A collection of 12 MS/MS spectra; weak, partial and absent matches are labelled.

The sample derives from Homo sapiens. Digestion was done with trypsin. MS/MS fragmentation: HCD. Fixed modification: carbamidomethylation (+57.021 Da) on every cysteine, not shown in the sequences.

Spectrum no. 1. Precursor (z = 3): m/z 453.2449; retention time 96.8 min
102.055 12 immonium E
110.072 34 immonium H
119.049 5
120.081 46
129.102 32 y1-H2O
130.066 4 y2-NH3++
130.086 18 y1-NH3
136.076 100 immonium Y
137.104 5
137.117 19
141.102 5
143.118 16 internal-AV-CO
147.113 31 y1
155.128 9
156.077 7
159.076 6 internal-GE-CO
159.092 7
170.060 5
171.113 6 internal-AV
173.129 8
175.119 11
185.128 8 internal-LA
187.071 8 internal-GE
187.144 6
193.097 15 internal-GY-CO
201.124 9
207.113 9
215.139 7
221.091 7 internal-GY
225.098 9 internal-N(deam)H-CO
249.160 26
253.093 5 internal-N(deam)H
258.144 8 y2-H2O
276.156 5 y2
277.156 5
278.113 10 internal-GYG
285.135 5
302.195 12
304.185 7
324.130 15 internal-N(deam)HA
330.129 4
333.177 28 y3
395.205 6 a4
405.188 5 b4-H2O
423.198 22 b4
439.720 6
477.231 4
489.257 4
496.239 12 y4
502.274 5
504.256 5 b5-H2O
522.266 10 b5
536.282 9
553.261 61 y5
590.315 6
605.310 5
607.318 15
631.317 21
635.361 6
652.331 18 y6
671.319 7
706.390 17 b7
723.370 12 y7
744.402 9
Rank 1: VN(deam)HAVLAVGYGEK (prob. 99%)

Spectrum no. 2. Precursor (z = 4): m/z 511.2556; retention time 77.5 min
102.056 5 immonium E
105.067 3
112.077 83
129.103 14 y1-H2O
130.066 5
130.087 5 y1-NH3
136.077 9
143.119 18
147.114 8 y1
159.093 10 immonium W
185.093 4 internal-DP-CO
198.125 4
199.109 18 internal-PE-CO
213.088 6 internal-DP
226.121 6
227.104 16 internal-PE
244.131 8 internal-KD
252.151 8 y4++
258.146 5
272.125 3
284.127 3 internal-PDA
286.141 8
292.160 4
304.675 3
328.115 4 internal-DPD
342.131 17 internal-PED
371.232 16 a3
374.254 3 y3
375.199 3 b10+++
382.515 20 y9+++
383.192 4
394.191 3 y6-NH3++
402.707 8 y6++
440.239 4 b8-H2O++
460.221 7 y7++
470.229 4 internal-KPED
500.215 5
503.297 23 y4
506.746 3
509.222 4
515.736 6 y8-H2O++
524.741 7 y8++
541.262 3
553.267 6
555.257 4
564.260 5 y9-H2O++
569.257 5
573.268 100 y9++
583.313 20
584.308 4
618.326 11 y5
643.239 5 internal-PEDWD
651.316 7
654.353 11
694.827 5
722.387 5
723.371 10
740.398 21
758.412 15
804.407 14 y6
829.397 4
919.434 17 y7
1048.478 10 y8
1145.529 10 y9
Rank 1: (ac)-IKDPDASKPEDWDERAK (prob. 99%)

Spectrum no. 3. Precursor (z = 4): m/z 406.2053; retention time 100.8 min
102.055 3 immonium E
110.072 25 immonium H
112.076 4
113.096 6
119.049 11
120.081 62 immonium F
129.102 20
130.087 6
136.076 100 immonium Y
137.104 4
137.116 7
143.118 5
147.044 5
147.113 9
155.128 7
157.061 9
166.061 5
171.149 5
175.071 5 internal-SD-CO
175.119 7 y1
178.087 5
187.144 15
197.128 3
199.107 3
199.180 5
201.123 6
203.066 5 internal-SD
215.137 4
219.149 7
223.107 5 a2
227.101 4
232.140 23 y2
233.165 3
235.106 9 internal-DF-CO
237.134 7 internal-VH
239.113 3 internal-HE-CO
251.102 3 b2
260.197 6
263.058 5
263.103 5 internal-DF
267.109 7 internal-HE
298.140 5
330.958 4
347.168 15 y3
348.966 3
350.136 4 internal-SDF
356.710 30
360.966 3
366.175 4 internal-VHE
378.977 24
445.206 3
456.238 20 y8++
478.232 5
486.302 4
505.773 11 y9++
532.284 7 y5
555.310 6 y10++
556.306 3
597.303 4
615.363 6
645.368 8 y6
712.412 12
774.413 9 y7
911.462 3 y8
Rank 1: YSDFVVHEIGKDGR (prob. 99%)

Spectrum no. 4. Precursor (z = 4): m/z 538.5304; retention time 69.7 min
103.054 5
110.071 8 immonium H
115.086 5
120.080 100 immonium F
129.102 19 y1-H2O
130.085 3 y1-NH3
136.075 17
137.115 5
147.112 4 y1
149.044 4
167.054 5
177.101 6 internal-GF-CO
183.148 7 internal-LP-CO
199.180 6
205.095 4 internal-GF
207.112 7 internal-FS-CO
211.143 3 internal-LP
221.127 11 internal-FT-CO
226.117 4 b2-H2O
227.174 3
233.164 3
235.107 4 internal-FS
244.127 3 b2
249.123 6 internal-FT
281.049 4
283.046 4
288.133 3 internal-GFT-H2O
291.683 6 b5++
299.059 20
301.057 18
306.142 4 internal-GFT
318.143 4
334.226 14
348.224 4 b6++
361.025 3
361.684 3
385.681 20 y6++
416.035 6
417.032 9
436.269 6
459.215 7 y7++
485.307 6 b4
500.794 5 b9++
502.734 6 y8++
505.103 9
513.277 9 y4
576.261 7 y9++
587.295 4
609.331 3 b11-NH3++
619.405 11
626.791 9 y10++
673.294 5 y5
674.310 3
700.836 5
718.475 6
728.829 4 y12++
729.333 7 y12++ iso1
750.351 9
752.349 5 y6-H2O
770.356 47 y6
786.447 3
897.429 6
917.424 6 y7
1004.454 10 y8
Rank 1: DKKLPLGFTFSFPCHQTK (prob. 99%)

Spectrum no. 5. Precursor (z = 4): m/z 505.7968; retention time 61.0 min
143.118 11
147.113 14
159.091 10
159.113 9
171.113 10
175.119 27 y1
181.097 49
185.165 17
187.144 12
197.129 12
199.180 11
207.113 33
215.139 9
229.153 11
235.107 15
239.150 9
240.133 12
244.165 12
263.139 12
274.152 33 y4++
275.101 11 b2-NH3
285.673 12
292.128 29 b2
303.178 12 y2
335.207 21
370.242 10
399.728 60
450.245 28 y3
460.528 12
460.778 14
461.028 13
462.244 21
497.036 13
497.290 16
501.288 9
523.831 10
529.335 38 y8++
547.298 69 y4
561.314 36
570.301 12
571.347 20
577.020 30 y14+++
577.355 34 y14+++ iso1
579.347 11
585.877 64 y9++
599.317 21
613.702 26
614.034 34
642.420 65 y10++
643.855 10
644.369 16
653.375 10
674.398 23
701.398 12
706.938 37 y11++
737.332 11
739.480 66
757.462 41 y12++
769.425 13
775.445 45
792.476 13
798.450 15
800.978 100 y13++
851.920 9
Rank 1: YQKSTELLIRKLPFQR (prob. 99%)

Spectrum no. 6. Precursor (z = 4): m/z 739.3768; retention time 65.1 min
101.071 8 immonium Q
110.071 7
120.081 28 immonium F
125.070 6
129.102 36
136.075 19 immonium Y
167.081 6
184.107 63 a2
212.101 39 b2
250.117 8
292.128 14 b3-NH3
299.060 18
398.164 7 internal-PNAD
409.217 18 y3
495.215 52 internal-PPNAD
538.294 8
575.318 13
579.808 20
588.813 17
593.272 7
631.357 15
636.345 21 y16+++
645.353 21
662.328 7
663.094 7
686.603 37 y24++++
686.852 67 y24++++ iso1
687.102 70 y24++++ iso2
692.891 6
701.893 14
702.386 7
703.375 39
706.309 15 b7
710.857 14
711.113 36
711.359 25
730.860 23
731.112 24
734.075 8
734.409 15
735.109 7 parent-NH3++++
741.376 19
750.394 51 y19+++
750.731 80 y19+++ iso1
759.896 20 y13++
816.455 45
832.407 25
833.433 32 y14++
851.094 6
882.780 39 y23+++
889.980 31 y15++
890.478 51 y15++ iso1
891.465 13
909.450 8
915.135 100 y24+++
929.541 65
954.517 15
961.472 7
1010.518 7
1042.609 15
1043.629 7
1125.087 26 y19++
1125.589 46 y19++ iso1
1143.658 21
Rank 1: NPPPNADPNMKLFTIRGTPQQIDYAR (prob. 90%)

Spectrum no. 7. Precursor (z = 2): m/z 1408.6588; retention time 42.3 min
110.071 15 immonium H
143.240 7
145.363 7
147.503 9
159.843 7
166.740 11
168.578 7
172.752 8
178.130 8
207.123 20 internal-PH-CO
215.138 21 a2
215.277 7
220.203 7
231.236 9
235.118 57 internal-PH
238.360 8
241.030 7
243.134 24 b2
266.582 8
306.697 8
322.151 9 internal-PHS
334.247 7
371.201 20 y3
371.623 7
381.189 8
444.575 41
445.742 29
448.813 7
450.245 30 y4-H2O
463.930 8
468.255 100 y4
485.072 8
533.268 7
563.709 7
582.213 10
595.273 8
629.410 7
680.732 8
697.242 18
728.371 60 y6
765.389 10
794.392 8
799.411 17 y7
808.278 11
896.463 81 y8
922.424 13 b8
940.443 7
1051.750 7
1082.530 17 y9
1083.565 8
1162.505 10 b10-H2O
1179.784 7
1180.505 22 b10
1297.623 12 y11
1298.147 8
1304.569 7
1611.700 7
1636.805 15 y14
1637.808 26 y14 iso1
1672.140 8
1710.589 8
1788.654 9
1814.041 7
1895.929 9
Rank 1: EIIQN(deam)GHEEEPLENTWPAPYPHSK (prob. 80%) / EIIQ(deam)NGHEEEPLENTWPAPYPHSK (prob. 10%)

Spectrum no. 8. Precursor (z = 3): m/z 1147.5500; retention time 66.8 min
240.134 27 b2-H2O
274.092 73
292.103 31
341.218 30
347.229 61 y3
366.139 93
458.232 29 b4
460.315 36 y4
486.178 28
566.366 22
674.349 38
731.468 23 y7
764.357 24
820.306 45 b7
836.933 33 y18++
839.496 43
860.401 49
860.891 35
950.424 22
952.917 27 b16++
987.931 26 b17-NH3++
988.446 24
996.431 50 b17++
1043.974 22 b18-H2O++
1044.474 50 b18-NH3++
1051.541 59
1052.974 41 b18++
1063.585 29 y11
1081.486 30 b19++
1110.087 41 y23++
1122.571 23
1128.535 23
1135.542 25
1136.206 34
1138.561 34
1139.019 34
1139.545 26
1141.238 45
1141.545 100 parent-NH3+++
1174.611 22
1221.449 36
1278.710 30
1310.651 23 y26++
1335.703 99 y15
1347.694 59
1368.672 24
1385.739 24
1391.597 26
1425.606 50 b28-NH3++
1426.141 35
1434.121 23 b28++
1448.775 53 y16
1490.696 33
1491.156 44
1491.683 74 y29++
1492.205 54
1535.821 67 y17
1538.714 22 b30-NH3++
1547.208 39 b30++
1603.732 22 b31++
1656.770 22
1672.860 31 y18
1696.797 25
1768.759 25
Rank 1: KEAESCDCLQGFQLTHSLGGGTGSGMGTLLLSK selected as M+1 (prob. 90%)

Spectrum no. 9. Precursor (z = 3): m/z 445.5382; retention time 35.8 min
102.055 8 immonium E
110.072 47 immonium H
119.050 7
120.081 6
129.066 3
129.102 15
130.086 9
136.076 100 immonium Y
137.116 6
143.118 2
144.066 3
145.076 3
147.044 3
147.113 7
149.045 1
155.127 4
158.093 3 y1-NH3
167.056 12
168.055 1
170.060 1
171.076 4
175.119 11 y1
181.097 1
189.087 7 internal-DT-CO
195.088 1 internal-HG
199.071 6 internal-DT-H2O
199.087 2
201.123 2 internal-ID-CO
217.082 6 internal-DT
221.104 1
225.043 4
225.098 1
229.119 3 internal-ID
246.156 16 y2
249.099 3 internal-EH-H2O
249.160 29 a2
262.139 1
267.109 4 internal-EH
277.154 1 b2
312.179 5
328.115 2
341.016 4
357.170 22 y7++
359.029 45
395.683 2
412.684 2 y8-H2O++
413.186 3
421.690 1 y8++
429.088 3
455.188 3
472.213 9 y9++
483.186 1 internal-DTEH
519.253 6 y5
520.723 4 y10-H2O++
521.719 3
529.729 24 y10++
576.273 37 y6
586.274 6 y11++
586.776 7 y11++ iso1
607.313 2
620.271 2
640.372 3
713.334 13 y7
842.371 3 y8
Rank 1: YIDTEHGGSQ(deam)AR (prob. 99%)

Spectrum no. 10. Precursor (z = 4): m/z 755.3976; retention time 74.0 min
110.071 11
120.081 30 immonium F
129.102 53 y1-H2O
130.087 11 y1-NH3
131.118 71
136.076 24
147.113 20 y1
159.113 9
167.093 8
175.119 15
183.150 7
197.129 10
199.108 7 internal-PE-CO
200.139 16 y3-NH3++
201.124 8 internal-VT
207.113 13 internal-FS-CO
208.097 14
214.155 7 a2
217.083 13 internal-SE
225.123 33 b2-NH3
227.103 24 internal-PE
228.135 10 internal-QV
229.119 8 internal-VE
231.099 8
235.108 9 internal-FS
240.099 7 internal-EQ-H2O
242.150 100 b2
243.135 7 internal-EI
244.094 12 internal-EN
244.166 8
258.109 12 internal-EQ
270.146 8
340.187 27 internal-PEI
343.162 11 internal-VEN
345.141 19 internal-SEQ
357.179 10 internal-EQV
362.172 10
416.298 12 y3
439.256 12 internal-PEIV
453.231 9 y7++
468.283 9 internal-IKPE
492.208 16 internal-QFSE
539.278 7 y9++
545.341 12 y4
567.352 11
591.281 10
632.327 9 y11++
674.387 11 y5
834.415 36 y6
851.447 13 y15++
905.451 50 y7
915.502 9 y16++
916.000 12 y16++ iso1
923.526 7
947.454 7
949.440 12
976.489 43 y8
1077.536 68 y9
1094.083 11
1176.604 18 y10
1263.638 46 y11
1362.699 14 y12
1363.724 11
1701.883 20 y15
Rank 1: LQFSEQVENIKPEIVSVTAACEELRK selected as M+1 (prob. 90%)

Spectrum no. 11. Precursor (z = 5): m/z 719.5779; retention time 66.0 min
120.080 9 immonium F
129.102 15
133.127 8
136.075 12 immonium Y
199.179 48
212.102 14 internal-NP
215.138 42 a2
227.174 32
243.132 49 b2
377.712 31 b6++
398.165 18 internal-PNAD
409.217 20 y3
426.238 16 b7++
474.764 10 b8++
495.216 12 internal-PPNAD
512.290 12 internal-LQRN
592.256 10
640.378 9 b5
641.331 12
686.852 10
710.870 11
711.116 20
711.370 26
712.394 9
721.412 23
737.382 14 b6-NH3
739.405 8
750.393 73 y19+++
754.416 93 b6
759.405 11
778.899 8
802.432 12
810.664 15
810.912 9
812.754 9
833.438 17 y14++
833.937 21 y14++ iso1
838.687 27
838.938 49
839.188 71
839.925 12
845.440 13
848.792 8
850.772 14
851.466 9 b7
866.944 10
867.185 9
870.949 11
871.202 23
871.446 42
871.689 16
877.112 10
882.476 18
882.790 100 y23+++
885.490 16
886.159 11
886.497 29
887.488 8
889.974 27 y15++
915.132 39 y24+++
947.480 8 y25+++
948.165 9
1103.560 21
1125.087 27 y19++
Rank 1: IELQRNPPPNADPNMKLFTIRGTPQQIDYAR (prob. 90%)

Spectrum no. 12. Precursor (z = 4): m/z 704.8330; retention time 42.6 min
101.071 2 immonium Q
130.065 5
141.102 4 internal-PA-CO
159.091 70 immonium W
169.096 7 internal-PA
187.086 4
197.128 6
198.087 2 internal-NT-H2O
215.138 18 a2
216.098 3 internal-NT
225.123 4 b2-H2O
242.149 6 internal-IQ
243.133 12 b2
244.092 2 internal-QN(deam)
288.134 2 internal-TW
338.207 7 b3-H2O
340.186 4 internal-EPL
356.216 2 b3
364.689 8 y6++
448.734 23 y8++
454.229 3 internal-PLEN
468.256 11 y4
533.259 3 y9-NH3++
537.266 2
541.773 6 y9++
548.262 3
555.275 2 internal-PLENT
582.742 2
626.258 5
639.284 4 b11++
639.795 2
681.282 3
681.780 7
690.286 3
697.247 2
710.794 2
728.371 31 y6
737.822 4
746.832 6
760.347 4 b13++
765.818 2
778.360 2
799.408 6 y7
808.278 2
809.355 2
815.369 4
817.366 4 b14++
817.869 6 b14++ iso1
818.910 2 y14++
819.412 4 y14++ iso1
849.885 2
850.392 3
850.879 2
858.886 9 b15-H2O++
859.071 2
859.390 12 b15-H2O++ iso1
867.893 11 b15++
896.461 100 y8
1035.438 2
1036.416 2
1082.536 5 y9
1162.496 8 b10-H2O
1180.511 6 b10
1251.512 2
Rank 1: EIIQN(deam)GHEEEPLENTWPAPYPHSK (prob. 90%) / EIIQ(deam)NGHEEEPLENTWPAPYPHSK (prob. 10%)